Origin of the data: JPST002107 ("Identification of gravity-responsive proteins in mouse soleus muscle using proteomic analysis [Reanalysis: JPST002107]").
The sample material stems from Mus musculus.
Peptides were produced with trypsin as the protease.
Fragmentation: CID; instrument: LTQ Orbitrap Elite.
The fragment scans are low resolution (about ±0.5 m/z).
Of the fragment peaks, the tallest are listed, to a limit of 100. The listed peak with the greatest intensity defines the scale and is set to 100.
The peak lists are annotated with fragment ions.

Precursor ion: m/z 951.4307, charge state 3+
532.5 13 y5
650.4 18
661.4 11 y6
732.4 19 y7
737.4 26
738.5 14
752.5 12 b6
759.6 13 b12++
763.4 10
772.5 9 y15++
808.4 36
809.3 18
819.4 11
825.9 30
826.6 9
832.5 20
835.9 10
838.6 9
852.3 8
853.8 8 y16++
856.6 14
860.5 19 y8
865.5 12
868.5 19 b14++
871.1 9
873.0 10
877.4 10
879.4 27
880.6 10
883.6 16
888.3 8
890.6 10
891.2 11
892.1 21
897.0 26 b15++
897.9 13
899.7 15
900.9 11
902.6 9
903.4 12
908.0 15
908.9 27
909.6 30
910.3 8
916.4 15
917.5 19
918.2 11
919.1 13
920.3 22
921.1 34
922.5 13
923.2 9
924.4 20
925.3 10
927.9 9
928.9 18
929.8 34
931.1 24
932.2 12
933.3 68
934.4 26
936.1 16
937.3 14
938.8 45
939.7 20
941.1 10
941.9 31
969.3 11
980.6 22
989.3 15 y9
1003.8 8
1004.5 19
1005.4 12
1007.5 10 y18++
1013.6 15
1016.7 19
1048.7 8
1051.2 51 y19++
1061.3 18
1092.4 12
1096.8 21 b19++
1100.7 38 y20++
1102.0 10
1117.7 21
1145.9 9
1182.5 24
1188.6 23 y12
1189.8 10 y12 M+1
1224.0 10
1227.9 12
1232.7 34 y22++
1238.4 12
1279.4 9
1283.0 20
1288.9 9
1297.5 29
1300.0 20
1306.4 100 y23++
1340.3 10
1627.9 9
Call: [Carbamidomethyl]-AIM[Oxidation]TYVSC[Carbamidomethyl]FYHAFAGAEQAETAANR (40%); else another sequence or form (60%)